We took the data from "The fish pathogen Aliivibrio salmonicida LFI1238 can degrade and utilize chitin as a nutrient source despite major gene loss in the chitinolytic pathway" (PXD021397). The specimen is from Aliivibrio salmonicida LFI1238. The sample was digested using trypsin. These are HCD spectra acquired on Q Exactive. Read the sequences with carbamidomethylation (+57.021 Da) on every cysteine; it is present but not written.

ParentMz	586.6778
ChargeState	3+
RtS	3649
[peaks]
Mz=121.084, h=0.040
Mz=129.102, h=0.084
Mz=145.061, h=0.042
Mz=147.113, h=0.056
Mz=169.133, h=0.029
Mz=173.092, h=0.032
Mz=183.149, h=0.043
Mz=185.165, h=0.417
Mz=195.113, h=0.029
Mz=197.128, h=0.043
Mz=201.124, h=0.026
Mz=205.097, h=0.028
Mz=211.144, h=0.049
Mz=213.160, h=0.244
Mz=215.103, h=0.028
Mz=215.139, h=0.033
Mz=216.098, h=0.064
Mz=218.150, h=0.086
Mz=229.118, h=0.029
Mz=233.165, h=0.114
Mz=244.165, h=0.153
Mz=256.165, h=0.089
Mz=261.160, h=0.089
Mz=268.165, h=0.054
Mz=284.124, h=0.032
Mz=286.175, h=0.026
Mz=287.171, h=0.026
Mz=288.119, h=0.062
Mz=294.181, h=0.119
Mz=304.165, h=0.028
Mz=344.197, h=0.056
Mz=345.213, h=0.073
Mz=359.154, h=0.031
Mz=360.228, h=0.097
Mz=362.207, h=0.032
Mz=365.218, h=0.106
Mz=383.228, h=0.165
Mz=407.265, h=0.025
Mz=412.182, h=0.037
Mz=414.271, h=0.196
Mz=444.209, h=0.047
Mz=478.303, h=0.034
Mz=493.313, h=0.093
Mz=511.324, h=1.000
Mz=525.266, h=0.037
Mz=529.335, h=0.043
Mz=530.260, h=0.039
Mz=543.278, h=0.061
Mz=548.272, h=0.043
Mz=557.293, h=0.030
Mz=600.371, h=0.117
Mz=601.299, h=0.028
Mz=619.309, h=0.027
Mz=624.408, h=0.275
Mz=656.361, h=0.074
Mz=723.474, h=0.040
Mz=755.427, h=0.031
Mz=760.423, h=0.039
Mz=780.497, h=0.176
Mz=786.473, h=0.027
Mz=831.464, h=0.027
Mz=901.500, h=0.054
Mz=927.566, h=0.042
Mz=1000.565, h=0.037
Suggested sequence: VIFLTADAFGVLPPVAK [0.99]
Mods: none | Chemical formula: C86H136N18O21 | Theoretical neutral mass: 1757.0127 Da | Matched intensity: 72% | Backbone bonds with an ion: 11 of 16 | Residues the ladder does not order: V1-I2, L4-D7, P14-V15
Fragment assignments: 129.102 is y1-H2O, 147.113 is y1, 169.133 is internal-PV-CO, 173.092 is internal-TA, 183.149 is internal-LP-CO, 185.165 is a2, 195.113 is internal-PP, 197.128 is internal-PV, 201.124 is y2-NH3, 205.097 is internal-FG, 211.144 is internal-LP, 213.160 is b2, 215.139 is internal-LT, 218.150 is y2, 233.165 is internal-IF-CO, 256.165 is y5 2+, 261.160 is internal-IF, 268.165 is internal-PVA, 286.175 is internal-LTA, 288.119 is internal-TAD, 294.181 is internal-PPV, 304.165 is internal-FGV, 344.197 is internal-FLT-H2O, 359.154 is internal-TADA, 360.228 is b3, 362.207 is internal-FLT, 365.218 is internal-PPVA, 407.265 is internal-VLPP, 414.271 is y4, 511.324 is y5, 624.408 is y6, 723.474 is y7, 760.423 is b7, 780.497 is y8, 831.464 is b8, 927.566 is y9
Probably mixed in: SGAVDLIVVDSVAALTPK (3+), giving 145.061 is b2, 216.098 is b3, 244.165 is y2, 345.213 is y3, 529.335 is y5, 543.278 is b6, 600.371 is y6, 656.361 is b7, 755.427 is b8, 786.473 is y8, 901.500 is y9, 1000.565 is y10